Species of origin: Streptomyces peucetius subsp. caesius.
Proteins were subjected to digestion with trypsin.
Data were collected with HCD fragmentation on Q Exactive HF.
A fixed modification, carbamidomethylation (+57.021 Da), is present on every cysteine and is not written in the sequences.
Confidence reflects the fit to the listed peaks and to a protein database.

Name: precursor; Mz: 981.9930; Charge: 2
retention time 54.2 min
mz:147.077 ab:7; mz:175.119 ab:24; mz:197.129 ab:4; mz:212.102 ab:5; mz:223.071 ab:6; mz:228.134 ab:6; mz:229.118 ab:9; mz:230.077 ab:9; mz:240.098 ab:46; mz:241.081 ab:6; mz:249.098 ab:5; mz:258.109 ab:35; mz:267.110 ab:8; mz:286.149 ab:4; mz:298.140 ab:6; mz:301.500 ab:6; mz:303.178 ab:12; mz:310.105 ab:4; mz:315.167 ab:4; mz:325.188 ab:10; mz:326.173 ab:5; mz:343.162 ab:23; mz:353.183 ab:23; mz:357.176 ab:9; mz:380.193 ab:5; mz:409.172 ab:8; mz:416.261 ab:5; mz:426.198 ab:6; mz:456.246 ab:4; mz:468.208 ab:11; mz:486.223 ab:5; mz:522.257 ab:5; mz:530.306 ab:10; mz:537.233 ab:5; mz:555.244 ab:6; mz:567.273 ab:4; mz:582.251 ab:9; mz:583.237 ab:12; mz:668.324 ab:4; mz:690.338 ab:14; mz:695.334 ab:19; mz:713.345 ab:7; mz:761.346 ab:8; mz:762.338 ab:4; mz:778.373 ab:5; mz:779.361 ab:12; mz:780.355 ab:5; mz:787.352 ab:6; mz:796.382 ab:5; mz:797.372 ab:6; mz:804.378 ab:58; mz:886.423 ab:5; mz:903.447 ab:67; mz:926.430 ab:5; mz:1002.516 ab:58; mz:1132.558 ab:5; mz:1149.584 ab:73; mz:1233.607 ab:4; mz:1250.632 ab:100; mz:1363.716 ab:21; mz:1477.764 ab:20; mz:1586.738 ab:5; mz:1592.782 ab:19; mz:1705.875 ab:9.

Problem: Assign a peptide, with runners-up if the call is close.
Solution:
1. EQLDNLTFVVNCNLQR	almost certain

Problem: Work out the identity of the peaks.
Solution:
  1250.63 y10
  1149.58 y9
  903.45 y7
  1002.52 y8
  804.38 y6
  240.10 b2-18
  258.11 b2
  175.12 y1
  353.18 b3-18
  343.16 LDN internal
  1363.72 y11
  1477.76 y12
  1592.78 y13
  695.33 b6-18
  690.34 y5
  583.24 b5-17
  303.18 y2
  468.21 b4-18
  530.31 y4
  357.18 QLD internal
  230.08 DN internal
  229.12 LD internal
  582.25 b5-18
  1705.88 y14
  713.35 b6
  241.08 b2-17
  797.37 b7-17
  787.35 y6-17
  228.13 NL internal
  486.22 b4
  886.42 y7-17
  796.38 b7-18
  1132.56 y9-17
  416.26 y3
  456.25 LDNL internal
  1233.61 y10-17
  286.15 y2-17

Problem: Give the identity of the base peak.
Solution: That's y10 at m/z 1250.632, in other words the last 10 residues (TFVVNCNLQR), charge 1+.

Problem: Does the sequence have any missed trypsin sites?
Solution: No missed sites.

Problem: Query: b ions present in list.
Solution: b2, b4 and b6.